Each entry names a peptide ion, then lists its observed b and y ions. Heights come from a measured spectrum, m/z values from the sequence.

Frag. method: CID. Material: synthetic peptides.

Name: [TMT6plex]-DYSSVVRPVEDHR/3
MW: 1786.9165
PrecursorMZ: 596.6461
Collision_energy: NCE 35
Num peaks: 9
175.119 2 y1+
312.178 33 y2+
345.197 1 b1+
518.785 2 b7++
681.367 3 b10++
722.371 1 y12++
738.880 100 b11++
752.369 1 y6+
807.410 6 b12++

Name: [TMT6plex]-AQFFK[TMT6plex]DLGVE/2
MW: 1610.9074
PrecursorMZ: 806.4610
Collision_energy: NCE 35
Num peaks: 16
301.207 4 b1+
429.266 4 b2+
540.834 5 b5++
576.334 5 b3+
598.347 100 b6++
654.889 20 b7++
656.361 6 y9++
683.400 49 b8++
723.403 4 b4+
732.934 31 b9++
889.519 4 y6+
1036.588 5 y7+
1183.656 4 y8+
1195.688 1 b6+
1308.772 1 b7+
1311.715 3 y9+

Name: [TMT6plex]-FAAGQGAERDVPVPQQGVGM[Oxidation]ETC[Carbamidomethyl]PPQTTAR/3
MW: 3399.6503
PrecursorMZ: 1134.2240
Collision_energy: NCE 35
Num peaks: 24
616.815 100 b10++
666.349 12 b11++
764.409 50 b13++
770.416 50 y7+
876.965 12 b15++
930.446 12 y8+
937.430 75 y17++
940.994 25 b16++
961.494 12 b8+
1019.039 38 b18++
1031.494 25 y9+
1035.491 25 y19++
1085.025 25 y20++
1185.589 25 b21++
1220.589 12 y22++
1232.622 25 b10+
1316.128 38 b23++
1331.691 38 b11+
1364.593 25 y12+
1441.680 25 y27++
1477.210 25 b26++
1512.717 25 y29++
1520.683 12 y14+
1527.812 75 b13+

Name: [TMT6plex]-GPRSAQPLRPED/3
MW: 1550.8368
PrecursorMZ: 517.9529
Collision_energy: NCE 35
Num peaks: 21
270.676 25 b3++
287.192 11 b1+
314.192 8 b4++
349.711 8 b5++
360.140 31 y3+
363.693 17 y6++
384.244 6 b2+
413.740 61 b6++
462.267 19 b7++
463.241 11 y8++
506.757 3 y9++
596.859 33 b9++
629.325 8 y5+
633.333 8 y11++
698.415 100 b5+
709.907 3 b11++
726.378 94 y6+
826.473 8 b6+
854.437 3 y7+
925.474 8 y8+
1012.506 8 y9+

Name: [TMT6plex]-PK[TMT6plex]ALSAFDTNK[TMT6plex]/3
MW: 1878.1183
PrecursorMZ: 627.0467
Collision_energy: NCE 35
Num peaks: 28
342.744 9 b2++
376.276 22 y1+
378.263 26 b3++
434.805 59 b4++
478.321 43 b5++
490.319 23 y2+
506.269 1 y7++
513.839 73 b6++
562.811 9 y8++
587.373 56 b7++
591.366 85 y3+
644.887 100 b8++
684.481 1 b2+
695.411 20 b9++
706.393 38 y4+
752.432 21 b10++
755.518 4 b3+
776.959 2 y10++
853.462 40 y5+
868.602 5 b4+
924.499 13 y6+
955.634 4 b5+
1011.531 21 y7+
1026.671 5 b6+
1124.615 4 y8+
1173.740 1 b7+
1195.652 2 y9+
1288.767 2 b8+

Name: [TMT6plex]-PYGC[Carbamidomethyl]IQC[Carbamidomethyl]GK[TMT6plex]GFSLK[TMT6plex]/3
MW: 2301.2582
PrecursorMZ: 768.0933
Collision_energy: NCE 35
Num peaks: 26
376.276 46 y1+
489.360 14 y2+
490.286 27 b2+
547.308 3 b3+
569.373 22 y6++
576.392 32 y3+
597.884 35 y7++
677.899 57 y8++
707.338 43 b4+
723.460 46 y4+
741.929 32 y9++
761.899 49 b9++
780.482 51 y5+
790.410 22 b10++
798.471 30 y10++
820.422 27 b5+
863.944 38 b11++
878.486 27 y11++
907.460 100 b12++
948.481 22 b6+
964.002 70 b13++
988.529 27 y13++
1108.512 11 b7+
1165.533 5 b8+
1194.761 8 y7+
1354.792 5 y8+

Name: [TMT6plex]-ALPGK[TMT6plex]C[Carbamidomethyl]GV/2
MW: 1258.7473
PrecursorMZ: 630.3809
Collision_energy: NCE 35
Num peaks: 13
301.207 40 b1+
414.291 49 b2+
423.739 11 y6++
463.315 11 b5++
480.281 6 y7++
543.331 8 b6++
568.366 1 b4+
571.841 11 b7++
692.396 3 y4+
749.418 6 y5+
846.471 100 y6+
959.555 17 y7+
1085.654 2 b6+

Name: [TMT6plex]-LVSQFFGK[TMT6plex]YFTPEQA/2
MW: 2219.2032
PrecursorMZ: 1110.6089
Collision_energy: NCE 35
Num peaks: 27
343.254 5 b1+
442.323 7 b2+
444.209 7 y4+
529.355 5 b3+
545.257 3 y5+
657.413 8 b4+
683.418 14 b8++
764.950 20 b9++
804.482 9 b5+
838.484 47 b10++
889.008 100 b11++
937.534 2 b12++
951.550 11 b6+
1002.056 46 b13++
1008.572 4 b7+
1066.085 52 b14++
1212.646 3 y8+
1269.668 10 y9+
1365.829 8 b8+
1416.736 8 y10+
1528.893 6 b9+
1563.804 6 y11+
1675.961 8 b10+
1691.863 2 y12+
1777.009 16 b11+
1778.895 6 y13+
1877.964 4 y14+

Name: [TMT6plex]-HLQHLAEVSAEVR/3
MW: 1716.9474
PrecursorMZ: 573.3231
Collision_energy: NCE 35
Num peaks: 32
175.119 3 y1+
274.187 32 y2+
281.153 2 y5++
304.690 4 b3++
367.229 6 b1+
373.219 96 b4++
395.209 1 y7++
403.230 3 y3+
429.761 100 b5++
430.727 4 y8++
465.280 66 b6++
474.267 15 y4+
480.313 11 b2+
487.269 3 y9++
529.801 76 b7++
555.799 17 y10++
561.299 47 y5+
579.335 7 b8++
608.372 64 b3+
619.828 1 y11++
622.851 11 b9++
658.370 5 b10++
660.367 43 y6+
722.891 57 b11++
745.431 20 b4+
772.425 5 b12++
789.410 43 y7+
858.515 3 b5+
860.447 92 y8+
929.552 1 b6+
973.531 17 y9+
1110.590 2 y10+

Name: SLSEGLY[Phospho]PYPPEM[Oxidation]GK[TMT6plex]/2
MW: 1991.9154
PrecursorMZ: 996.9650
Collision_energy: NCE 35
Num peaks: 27
376.276 7 y1+
433.297 3 y2+
474.219 2 b5+
533.776 1 y7++
580.333 4 y3+
582.302 4 y8++
587.304 3 b6+
703.817 12 y9++
709.375 1 y4+
760.359 3 y10++
788.870 11 y11++
806.428 5 y5+
830.333 25 b7+
853.391 6 y12++
896.907 12 y13++
903.481 86 y6+
927.386 1 b8+
953.449 5 y14++
1066.544 3 y7+
1090.449 38 b9+
1163.597 100 y8+
1187.502 3 b10+
1406.626 13 y9+
1413.597 2 b12+
1519.711 1 y10+
1560.633 2 b13+
1617.654 2 b14+

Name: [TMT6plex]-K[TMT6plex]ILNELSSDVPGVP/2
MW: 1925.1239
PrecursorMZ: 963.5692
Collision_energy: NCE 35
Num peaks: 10
369.213 3 y4+
628.903 1 b7++
729.932 37 b9++
779.466 69 b10++
827.993 3 b11++
856.503 27 b12++
906.038 100 b13++
1169.766 1 b6+
1458.857 2 b9+
1557.925 16 b10+